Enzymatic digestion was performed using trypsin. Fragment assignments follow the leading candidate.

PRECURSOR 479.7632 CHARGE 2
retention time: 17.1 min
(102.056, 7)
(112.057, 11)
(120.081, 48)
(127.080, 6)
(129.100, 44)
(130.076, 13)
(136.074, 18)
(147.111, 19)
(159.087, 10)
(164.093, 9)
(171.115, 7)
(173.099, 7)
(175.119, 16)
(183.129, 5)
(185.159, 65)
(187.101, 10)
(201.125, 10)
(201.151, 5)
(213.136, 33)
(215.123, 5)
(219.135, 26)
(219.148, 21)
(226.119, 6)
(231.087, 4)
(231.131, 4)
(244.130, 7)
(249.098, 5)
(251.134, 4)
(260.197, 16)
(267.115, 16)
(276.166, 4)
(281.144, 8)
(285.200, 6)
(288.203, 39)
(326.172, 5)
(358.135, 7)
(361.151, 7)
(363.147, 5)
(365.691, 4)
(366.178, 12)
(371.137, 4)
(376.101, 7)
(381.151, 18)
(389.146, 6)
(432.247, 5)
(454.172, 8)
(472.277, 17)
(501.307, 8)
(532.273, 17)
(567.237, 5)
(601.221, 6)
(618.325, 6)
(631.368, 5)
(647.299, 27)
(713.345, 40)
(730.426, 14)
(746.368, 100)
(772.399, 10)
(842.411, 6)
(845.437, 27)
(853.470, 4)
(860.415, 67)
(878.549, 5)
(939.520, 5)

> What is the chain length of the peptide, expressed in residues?
8 residues.

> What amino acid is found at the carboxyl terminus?
Arginine [R].

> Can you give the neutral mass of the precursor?
957.512 Da, i.e. (m/z − 1.00728) × 2.

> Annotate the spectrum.
175.119	y1
288.203	y2
532.273	y4
647.299	y5
746.368	y6
845.437	y7
102.056	imm. E

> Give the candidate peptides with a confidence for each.
IVVDEDLR
Match probability: 99%

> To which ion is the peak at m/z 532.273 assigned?
m/z 532.273 is y4: the last 4 residues (EDLR), charge 1+.